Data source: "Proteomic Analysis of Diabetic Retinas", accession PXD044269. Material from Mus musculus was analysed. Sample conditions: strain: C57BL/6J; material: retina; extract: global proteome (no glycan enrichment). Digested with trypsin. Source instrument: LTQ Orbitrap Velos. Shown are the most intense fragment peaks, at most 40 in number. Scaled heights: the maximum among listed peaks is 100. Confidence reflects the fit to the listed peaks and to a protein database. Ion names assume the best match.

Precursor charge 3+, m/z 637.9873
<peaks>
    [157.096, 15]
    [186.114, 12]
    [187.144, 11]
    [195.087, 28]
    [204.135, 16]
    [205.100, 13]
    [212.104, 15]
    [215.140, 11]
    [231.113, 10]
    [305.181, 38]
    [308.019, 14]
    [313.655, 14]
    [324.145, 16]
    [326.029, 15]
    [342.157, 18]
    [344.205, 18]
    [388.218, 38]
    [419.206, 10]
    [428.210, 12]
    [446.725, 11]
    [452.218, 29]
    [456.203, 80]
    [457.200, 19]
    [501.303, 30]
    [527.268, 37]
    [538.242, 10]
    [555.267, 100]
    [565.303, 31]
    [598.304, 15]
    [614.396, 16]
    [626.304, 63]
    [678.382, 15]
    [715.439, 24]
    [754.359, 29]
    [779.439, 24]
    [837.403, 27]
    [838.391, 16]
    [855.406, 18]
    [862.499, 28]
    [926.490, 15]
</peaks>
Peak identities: 187.144 [int(TL-CO)], 195.087 [b2+], 204.135 [y2+], 215.140 [int(TL)], 305.181 [y3+], 313.655 [b6++], 324.145 [b3-H2O+], 342.157 [b3+], 388.218 [y4-CH4SO+], 419.206 [b8-H2O++], 428.210 [b8++], 452.218 [y4+], 456.203 [b4+], 501.303 [y5-CH4SO+], 527.268 [a5+], 538.242 [b5-NH3+], 555.267 [b5+], 565.303 [y5+], 626.304 [b6+], 678.382 [y6+], 715.439 [y7-CH4SO+], 754.359 [b7+], 779.439 [y7+], 837.403 [b8-H2O+], 838.391 [b8-NH3+], 855.406 [b8+], 862.499 [y8-CH4SO+], 926.490 [y8+]
Best candidate: HGFNVAQTMFTLLM[Oxidation]TGK - 0.99
Modified residues: oxidation on M14
Formula: C85H134N22O24S2
Calculated mass: 1910.9383 Da
Mass error: +0.9 ppm
Neutral mass: 1910.940 Da
Order taken from the database: H1-G2, G16-K17